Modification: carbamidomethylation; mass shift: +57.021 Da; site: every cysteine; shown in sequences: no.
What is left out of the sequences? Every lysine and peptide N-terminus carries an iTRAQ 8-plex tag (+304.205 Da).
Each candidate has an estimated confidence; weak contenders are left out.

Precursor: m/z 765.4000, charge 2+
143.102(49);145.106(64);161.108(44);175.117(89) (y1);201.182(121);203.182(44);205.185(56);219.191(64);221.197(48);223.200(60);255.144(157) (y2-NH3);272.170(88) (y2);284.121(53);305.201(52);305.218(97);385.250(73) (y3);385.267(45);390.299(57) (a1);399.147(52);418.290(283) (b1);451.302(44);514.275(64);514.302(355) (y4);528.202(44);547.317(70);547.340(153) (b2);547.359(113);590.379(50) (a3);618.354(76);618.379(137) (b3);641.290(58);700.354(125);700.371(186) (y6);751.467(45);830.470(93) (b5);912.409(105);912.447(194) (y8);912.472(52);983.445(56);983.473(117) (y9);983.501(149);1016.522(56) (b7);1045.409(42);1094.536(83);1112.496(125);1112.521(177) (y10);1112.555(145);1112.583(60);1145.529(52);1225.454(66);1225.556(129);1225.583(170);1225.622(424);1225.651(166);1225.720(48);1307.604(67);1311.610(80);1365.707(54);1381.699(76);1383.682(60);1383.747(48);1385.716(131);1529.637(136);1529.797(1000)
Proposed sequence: LEAPDADELPR
Confidence: very likely
Alternatives: none close
Bonds covered: 8 of 10; From protein: Aconitate hydratase, mitochondrial (ACO2, A0ABI8ADN6); Residues: 531-541; Precursor neutral mass: 1528.785 Da; Order taken from the database: P4-D5, A6-D7

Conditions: Organism: Felis catus. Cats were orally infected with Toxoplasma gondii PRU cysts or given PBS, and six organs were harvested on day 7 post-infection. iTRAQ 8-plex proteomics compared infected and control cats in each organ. Sample details: time: 7 days post-infection. Cleavage enzyme: trypsin. Which instrument? TripleTOF 5600.